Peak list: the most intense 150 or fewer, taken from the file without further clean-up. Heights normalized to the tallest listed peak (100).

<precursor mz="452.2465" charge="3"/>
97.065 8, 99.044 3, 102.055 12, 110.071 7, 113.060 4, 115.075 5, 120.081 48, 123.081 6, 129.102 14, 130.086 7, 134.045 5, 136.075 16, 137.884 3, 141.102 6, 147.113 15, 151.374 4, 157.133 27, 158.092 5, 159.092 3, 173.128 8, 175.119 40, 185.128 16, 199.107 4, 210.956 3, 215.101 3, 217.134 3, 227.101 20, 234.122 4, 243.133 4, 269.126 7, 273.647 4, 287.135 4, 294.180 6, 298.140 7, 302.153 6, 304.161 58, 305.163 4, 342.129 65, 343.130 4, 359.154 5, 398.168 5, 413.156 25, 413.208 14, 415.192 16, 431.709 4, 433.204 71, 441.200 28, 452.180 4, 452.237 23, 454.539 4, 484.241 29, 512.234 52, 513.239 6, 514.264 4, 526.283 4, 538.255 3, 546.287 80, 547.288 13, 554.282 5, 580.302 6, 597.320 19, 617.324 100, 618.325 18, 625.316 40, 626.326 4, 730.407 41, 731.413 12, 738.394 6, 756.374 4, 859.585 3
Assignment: APEDVILALEER [high]
Mods: none
Formula: C59H99N15O21
Monoisotopic mass: 1353.7140 Da
Precursor mass error: +2.7 ppm
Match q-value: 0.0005
Species: Mus musculus
Interpreted peaks:
ion	m/z
y1	175.119
y2	304.161
y3	433.204
y4	546.287
y4^2	273.647
y5	617.324
y6	730.407
b3	298.140
b5	512.234
b6	625.316
y1-NH3	158.092
y2-NH3	287.135
y3-H2O	415.192
a2	141.102
a5	484.241
a6	597.320
internal LA-CO	157.133
internal LA	185.128
internal PE-CO	199.107
internal DV	215.101
internal PE	227.101
internal LE	243.133
internal PED	342.129
internal PEDV	441.200
internal PEDVI	554.282
immonium E	102.055
y2 iso1	305.163
internal PED iso1	343.130
b5 iso1	513.239
y4 iso1	547.288
y5 iso1	618.325
y6 iso1	731.413

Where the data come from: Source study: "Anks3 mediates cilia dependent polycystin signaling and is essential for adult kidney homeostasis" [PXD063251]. The sample was prepared from Mus musculus. Recorded for this sample: strain: Pkd1 flox/flox; Pax8rtTA; TetOCre; material: primary kidney cell culture; extract: anti-Anks3 immunoprecipitate, 75 kDa gel band. Proteins were digested with trypsin. Spectra were acquired on Q Exactive Plus.